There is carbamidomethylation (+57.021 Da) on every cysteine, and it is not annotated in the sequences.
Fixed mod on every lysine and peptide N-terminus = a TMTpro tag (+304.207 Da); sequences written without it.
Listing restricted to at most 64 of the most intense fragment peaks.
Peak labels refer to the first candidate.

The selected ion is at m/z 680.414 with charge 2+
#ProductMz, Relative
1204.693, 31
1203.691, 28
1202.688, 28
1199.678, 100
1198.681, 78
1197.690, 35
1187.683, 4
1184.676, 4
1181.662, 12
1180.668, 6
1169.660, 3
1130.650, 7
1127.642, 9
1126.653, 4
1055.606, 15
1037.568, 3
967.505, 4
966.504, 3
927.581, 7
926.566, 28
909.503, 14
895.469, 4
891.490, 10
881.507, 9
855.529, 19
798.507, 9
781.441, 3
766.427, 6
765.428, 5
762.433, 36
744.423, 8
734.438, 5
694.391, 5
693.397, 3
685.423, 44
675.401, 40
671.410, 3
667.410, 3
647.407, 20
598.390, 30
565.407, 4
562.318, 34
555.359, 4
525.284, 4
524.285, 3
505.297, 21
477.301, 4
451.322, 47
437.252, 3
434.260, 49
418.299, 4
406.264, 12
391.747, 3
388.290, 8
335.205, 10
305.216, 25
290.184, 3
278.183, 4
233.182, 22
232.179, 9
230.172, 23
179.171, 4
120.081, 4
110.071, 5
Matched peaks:
451.322 → y1
598.390 → y2
685.423 → y3
798.507 → y4
855.529 → y5
926.566 → y6
434.260 → b1
505.297 → b2
562.318 → b3
675.401 → b4
762.433 → b5
909.503 → b6
667.410 → y3-H2O
744.423 → b5-H2O
891.490 → b6-H2O
406.264 → a1
477.301 → a2
647.407 → a4
734.438 → a5
881.507 → a6
671.410 → p-H2O++
120.081 → imm. F
305.216 → whole tag
Leading candidate: EAGLSFK
Estimated confidence: 99%
Not ruled out: none
Share of listed intensity explained: 48%
Cleavages seen: 6 of 6
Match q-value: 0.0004
Protein match: MAGUK p55 subfamily member 7 (MPP7, Q5T2T1)
Precursor neutral mass: 1358.813 Da
Residues whose order the peaks leave open: none

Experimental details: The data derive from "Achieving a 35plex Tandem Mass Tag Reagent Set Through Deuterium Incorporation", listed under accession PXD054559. The sample derives from Homo sapiens. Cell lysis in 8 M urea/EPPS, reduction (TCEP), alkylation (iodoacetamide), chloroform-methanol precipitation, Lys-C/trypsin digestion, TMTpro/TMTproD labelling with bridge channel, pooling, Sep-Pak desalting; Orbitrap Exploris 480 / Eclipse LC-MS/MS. The sample: material: cells. The protease used was trypsin. Spectra were acquired by HCD fragmentation.